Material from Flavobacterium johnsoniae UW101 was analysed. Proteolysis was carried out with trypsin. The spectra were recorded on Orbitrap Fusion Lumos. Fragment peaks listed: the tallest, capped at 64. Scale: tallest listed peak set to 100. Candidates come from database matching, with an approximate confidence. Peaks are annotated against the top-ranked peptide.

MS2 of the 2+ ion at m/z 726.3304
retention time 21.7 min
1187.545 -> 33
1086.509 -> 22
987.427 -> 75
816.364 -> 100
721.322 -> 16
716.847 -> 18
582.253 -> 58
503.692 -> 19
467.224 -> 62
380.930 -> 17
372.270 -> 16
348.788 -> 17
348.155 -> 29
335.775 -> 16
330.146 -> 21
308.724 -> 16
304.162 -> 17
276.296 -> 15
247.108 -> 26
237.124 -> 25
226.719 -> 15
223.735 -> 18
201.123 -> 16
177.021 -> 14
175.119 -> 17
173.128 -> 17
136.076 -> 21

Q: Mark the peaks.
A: 136.076: imm(Y) | 173.128: internal-TV-CO | 175.119: y1+ | 201.123: internal-TV | 237.124: a2+ | 247.108: b2-H2O+ | 304.162: y2+ | 348.155: b3-H2O+ | 467.224: y3+ | 582.253: y4+ | 816.364: y6+ | 987.427: y8+ | 1187.545: y10+

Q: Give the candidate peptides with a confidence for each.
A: YTTVGNPHN[Deamidated]YER
Assignment confidence: very high, 99%
Lower-ranked matches: -